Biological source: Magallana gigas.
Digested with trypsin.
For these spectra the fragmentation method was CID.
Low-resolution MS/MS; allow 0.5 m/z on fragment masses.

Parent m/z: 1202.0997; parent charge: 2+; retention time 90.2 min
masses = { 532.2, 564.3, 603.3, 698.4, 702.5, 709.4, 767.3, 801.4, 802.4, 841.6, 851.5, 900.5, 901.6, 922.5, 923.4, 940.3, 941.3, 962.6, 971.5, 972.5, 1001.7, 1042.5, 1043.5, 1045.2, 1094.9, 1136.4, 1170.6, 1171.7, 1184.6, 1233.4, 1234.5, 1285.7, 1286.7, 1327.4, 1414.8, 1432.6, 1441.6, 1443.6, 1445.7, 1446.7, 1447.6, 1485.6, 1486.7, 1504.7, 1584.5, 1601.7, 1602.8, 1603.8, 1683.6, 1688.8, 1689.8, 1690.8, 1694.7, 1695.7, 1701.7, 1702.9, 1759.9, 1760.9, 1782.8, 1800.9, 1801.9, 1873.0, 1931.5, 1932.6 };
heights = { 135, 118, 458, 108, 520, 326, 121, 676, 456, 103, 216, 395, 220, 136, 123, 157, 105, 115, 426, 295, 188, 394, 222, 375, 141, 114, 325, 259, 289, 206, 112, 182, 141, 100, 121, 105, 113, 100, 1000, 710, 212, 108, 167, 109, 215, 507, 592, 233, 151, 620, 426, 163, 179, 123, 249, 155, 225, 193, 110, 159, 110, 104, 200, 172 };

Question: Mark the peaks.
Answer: 532.2 -> y6; 603.3 -> y7; 698.4 -> b9-NH3; 702.5 -> y8; 801.4 -> y9; 900.5 -> y10; 901.6 -> y10 M+1; 940.3 -> b12-H2O; 941.3 -> b12-H2O M+1; 971.5 -> y11; 972.5 -> y11 M+1; 1001.7 -> y23²⁺; 1042.5 -> y12; 1043.5 -> y12 M+1; 1045.2 -> y24²⁺; 1170.6 -> y14; 1171.7 -> y14 M+1; 1233.4 -> b14; 1234.5 -> b14 M+1; 1285.7 -> y15; 1286.7 -> y15 M+1; 1432.6 -> b17; 1445.7 -> y16; 1446.7 -> y16 M+1; 1485.6 -> b18-H2O; 1486.7 -> b18-NH3; 1601.7 -> y18; 1602.8 -> b19; 1603.8 -> b19 M+1; 1683.6 -> b20-H2O; 1688.8 -> y19; 1689.8 -> y19 M+1; 1701.7 -> b20; 1702.9 -> b20 M+1; 1759.9 -> y20; 1760.9 -> y20 M+1; 1782.8 -> b21-H2O; 1800.9 -> b21; 1801.9 -> b21 M+1

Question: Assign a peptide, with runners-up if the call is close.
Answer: GGTVSAGNASGVC(cam)DGAAAVVVASGAAVK
P(correct): 0.99

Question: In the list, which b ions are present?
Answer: b14, b17, b19, b20 and b21.

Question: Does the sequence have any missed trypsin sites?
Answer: None present.

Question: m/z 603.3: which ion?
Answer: Identity of m/z 603.3: y7 - the last 7 residues (ASGAAVK), charge 1+.